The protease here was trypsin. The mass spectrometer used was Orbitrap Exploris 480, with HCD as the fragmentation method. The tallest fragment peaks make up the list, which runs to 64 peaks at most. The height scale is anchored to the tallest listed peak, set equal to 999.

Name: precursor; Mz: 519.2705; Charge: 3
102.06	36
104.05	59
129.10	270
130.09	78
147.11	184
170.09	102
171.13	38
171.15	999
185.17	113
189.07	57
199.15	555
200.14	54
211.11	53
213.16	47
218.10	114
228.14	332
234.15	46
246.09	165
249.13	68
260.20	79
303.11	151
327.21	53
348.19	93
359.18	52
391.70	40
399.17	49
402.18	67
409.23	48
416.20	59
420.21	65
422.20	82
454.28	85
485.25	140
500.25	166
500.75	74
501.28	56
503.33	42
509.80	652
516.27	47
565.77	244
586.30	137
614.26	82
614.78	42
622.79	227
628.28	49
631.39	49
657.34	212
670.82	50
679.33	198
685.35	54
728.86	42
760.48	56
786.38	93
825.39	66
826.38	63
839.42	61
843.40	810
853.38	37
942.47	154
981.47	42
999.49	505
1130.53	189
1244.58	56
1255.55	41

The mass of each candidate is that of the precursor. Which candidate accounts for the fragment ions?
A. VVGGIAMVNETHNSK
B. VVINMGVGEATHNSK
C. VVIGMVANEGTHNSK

Answer: B
Per candidate, the matched b and y ions number 10 for A, 19 for B and 10 for C.

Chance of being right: 99%
Annotated peaks:
- a2, 171.15
- y8, 843.40
- b2, 199.15
- y10, 999.49
- internal IN, 228.14
- y1-H2O, 129.10
- y11(2+), 565.77
- y12(2+), 622.79
- y6, 657.34
- y13(2+), 679.33
- y11, 1130.53
- y1, 147.11
- y10(2+), 500.25
- internal NM, 246.09
- y9, 942.47
- internal NMG, 303.11
- y4, 485.25
- y5, 586.30
- internal NM-CO, 218.10
- internal VI-CO, 185.17
- y3, 348.19
- y7, 786.38
- y8(2+), 422.20
- y1-NH3, 130.09
- internal NMGV, 402.18
- y8-H2O, 825.39
- internal INMG, 416.20
- imm M, 104.05
- internal MG, 189.07
- y12, 1244.58
- internal VIN, 327.21
- internal INM, 359.18
- y13-NH3(2+), 670.82
- internal VI, 213.16
- y2, 234.15
- y14(2+), 728.86
- imm E, 102.06